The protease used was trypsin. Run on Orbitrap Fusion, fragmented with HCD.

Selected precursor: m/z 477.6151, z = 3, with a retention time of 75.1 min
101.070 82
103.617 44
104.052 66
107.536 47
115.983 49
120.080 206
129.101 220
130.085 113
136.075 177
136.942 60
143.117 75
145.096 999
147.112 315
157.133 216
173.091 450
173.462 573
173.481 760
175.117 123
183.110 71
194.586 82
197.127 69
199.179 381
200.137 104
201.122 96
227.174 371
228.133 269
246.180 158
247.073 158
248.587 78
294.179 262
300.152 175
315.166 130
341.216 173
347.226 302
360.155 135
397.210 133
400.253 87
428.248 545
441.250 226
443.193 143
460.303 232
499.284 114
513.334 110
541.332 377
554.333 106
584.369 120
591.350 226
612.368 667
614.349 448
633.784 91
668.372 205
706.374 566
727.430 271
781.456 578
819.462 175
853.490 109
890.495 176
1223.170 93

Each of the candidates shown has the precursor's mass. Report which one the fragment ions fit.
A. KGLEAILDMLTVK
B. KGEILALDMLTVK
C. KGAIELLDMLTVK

Candidate B: KGEILALDMLTVK. How many b and y ions match? 9 for A, 11 for B and 8 for C.

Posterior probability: 0.99
Peak identities: imm M (104.052) | y1-H2O (129.101) | y1-NH3 (130.085) | y1 (147.112) | y2 (246.180) | int. GEI (300.152) | b3 (315.166) | y3 (347.226) | int. LDM (360.155) | a4 (400.253) | b4 (428.248) | a5 (513.334) | b5 (541.332) | y5 (591.350) | b6 (612.368) | y11-H2O^2 (614.349) | y6 (706.374) | y7 (819.462) | y8 (890.495)
Probable co-eluting peptide: TALNLFFK [z=2] - b2 (173.091) | y2 (294.179) | y3 (441.250) | y4 (554.333) | y5 (668.372) | y6 (781.456)